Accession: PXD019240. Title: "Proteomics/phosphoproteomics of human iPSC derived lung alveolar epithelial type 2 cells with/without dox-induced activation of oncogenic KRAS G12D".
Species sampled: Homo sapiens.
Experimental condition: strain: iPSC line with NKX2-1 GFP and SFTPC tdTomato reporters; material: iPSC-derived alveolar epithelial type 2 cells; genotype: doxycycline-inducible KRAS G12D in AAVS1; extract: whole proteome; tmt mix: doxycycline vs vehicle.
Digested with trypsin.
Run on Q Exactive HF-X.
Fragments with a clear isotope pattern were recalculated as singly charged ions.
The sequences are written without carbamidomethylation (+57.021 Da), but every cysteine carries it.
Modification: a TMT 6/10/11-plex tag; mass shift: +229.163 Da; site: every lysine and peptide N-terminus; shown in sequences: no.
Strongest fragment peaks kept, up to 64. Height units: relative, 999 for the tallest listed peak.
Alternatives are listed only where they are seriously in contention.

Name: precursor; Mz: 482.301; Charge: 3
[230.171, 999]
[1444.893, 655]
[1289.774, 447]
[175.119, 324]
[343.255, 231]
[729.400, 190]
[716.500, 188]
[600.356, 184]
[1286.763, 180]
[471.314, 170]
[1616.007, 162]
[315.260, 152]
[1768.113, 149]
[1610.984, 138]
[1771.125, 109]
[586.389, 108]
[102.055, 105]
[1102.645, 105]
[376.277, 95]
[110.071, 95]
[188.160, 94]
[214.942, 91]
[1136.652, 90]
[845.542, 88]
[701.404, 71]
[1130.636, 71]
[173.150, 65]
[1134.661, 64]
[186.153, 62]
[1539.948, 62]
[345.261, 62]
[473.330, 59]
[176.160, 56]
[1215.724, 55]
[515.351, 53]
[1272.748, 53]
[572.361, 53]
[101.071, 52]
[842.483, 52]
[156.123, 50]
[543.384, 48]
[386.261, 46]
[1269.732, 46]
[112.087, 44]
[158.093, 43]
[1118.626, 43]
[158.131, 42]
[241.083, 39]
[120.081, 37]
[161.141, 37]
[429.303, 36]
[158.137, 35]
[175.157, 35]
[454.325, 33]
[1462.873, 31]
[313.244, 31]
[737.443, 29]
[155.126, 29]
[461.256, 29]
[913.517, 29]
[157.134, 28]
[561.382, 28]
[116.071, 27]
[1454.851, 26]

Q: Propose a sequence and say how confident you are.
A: IQEEIAKR - 0.99

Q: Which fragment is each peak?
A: 101.071 [Imm-Q] | 102.055 [Imm-E] | 112.087 [Imm-R-NH3] | 158.093 [y1-NH3] | 175.119 [y1] | 230.171 [whole tag] | 315.260 [a1] | 343.255 [b1] | 471.314 [b2] | 515.351 [y2-NH3] | 572.361 [a3] | 586.389 [y3-NH3] | 600.356 [b3] | 701.404 [a4] | 716.500 [y4] | 729.400 [b4] | 842.483 [b5] | 845.542 [y5] | 913.517 [b6] | 1102.645 [y7] | 1444.893 [parent]